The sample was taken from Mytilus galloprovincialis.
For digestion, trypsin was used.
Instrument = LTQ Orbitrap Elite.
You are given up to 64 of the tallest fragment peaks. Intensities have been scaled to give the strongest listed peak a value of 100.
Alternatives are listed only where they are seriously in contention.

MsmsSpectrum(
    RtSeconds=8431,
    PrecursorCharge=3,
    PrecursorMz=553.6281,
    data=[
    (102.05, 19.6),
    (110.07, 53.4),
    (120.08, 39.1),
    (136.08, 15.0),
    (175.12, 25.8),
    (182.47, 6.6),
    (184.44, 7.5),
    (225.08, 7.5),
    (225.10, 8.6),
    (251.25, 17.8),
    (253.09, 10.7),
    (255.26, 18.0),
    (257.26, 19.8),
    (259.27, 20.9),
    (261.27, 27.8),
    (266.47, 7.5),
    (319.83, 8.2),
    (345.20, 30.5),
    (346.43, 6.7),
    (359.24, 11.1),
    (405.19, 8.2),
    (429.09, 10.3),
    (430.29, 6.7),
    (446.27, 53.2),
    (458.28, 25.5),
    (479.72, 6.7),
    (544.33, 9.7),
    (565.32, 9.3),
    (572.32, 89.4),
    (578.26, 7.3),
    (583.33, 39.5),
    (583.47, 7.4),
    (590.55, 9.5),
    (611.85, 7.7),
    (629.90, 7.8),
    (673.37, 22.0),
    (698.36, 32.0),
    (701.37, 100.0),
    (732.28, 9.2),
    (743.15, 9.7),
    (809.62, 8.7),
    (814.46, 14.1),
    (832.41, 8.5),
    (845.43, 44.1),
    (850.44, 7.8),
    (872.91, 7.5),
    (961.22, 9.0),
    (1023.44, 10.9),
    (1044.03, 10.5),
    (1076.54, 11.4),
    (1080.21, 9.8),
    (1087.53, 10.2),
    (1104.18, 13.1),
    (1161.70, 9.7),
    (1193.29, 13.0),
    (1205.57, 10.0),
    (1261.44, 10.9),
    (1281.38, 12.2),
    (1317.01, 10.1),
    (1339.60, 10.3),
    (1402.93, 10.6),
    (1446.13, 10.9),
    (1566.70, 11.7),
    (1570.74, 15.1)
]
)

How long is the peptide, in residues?
The peptide has 12 residues.

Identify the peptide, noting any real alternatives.
[TMT6plex]-DLNELFDHSALR
Confidence: very strong

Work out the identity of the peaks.
102.05 -> E immonium; 110.07 -> H immonium; 120.08 -> F immonium; 175.12 -> y1; 225.10 -> internal HS; 253.09 -> internal DH; 345.20 -> b1; 359.24 -> y3; 430.29 -> a2; 446.27 -> y4; 458.28 -> b2; 544.33 -> a3; 565.32 -> y5-H2O; 572.32 -> b3; 583.33 -> y5; 673.37 -> a4; 698.36 -> y6; 701.37 -> b4; 814.46 -> b5; 845.43 -> y7; 1076.54 -> b7

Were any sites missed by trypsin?
Missed cleavages: none.

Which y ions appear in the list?
y1, y3, y4, y5, y6 and y7.